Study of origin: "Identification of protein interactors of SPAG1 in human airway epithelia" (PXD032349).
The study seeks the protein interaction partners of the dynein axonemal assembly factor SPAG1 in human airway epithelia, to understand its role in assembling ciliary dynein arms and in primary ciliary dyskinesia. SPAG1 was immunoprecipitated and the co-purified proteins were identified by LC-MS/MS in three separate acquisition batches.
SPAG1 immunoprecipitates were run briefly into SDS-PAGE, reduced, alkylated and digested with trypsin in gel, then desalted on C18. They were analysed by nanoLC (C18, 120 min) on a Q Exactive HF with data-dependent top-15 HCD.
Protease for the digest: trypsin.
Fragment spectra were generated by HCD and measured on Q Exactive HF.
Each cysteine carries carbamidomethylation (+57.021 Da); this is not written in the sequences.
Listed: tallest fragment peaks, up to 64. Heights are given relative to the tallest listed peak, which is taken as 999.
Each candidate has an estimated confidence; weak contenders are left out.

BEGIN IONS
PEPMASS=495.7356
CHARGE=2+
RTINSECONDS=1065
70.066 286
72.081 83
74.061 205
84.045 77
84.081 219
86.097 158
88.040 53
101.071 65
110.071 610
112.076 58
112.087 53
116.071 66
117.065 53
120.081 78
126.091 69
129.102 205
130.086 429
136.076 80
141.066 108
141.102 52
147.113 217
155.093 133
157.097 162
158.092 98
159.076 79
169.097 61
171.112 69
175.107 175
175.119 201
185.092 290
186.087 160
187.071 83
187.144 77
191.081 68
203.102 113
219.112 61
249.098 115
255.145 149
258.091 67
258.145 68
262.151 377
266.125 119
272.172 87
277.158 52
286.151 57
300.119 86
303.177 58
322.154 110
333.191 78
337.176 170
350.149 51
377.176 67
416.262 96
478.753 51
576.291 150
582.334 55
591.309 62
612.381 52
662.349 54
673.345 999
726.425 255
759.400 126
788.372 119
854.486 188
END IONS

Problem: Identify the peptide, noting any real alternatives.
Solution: TTDPCLQR
ID confidence: 0.99

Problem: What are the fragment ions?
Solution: 673.345 is y(5), 185.092 is b(2)-H2O, 70.066 is P immonium, 74.061 is a(1), 175.119 is y(1), 175.107 is a(2), 337.176 is y(5)++, 86.097 is L/I immonium, 576.291 is y(4), 788.372 is y(6), 203.102 is b(2), 158.092 is y(1)-NH3, 416.262 is y(3), 300.119 is b(3)-H2O, 84.045 is Q-NH3 immonium, 101.071 is Q immonium, 303.177 is y(2), 286.151 is y(2)-NH3, 88.040 is D immonium, 112.087 is R-NH3 immonium

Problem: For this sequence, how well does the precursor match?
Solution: With a calculated m/z of 495.7373, the error comes to -3.4 ppm.